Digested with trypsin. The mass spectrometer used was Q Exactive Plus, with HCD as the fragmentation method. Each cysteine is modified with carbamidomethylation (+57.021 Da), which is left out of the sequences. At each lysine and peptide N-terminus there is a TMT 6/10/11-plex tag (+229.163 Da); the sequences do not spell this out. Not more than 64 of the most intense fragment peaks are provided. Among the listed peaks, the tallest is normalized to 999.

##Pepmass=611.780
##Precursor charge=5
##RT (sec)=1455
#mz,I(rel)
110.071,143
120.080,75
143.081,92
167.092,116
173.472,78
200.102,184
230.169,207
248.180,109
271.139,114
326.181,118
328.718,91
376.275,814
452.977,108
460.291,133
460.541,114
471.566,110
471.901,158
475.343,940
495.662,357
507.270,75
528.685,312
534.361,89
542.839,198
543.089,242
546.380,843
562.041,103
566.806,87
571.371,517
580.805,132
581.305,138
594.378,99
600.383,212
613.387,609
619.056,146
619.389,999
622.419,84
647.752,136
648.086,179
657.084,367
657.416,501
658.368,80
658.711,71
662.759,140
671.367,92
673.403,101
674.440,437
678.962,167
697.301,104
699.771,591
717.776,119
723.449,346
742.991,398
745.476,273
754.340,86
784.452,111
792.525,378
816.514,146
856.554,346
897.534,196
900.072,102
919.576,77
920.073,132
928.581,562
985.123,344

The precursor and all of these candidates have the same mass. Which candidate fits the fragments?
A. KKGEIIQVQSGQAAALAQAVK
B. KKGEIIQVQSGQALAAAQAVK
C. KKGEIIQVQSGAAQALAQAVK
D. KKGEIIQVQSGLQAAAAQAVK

Answer: D
Match counts for b and y ions: 18 for A, 20 for B, 18 for C and 23 for D.

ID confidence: secure
Assigned peaks: 143.081 (internal AA) | 200.102 (internal QA) | 230.169 (intact tag) | 271.139 (internal QAA) | 376.275 (y1) | 452.977 (b6(3+)) | 475.343 (y2) | 495.662 (b7(3+)) | 528.685 (b8(3+)) | 546.380 (y3) | 571.371 (b9(3+)) | 600.383 (b10(3+)) | 619.389 (b11(3+)) | 622.419 (b5(2+)) | 657.084 (b12(3+)) | 657.416 (y4-17) | 674.440 (y4) | 678.962 (b6(2+)) | 699.771 (b13(3+)) | 723.449 (b14(3+)) | 742.991 (b7(2+)) | 745.476 (y5) | 792.525 (b8(2+)) | 816.514 (y6) | 856.554 (b9(2+)) | 900.072 (b10(2+)) | 919.576 (b11-18(2+)) | 920.073 (b11-17(2+)) | 928.581 (b11(2+)) | 985.123 (b12(2+))